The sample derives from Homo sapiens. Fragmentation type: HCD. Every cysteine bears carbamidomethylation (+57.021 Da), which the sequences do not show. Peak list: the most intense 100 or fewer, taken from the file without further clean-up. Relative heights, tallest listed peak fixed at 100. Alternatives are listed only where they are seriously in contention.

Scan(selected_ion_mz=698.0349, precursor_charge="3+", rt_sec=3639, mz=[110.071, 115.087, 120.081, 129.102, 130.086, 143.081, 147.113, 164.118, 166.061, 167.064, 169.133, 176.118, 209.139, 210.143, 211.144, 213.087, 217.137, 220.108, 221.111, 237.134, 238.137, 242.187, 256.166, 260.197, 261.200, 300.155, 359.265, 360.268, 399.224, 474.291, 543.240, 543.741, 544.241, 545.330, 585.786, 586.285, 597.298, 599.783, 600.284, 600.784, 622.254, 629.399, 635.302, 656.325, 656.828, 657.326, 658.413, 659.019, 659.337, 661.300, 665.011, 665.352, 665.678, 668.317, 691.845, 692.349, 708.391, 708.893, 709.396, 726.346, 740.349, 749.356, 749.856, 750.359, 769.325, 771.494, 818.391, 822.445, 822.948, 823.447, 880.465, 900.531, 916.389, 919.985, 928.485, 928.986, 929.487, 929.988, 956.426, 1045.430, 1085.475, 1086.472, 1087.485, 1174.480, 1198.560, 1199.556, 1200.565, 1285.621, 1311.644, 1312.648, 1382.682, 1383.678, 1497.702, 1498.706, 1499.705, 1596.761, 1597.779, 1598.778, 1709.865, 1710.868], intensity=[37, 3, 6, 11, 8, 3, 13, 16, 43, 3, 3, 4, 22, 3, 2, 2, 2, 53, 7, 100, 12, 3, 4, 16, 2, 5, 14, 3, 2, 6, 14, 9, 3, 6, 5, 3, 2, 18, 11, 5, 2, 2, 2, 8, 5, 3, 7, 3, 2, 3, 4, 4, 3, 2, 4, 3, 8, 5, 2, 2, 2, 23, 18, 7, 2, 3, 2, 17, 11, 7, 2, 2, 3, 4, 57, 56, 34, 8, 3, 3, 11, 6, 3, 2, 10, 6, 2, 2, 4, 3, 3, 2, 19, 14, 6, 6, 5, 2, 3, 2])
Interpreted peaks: 237.134 b2, 928.485 y16++, 928.986 y16++ M+1, 110.071 immonium H, 929.487 y16++ M+2, 209.139 a2, 822.445 y14++, 260.197 y2, 359.265 y3, 147.113 y1, 238.137 b2 M+1, 129.102 y1-H2O, 822.948 y14++ M+1, 708.391 y12++, 130.086 y1-NH3, 929.988 y16++ M+3, 823.447 y14++ M+2, 658.413 y6, 474.291 y4, 545.330 y5, 708.893 y12++ M+1, 300.155 LAD internal, 665.011 y17+++, 360.268 y3 M+1, 661.300 b11++, 242.187 y2-H2O, 771.494 y7, 210.143 a2 M+1, 709.396 y12++ M+2, 597.298 PDLDR internal, 399.224 LADV internal, 213.087 PD internal, 261.200 y2 M+1, 900.531 y8
Proposed peptides: {"VHPDLDRETEEILADVLK": "almost certain"}
Elemental formula: C91H150N24O32 | Precursor mass error: -0.9 ppm | Share of listed intensity explained: 53% | Protein's organism: Homo sapiens | Order not fixed by the main ion series: P3-D4, L5-D6, R7-E10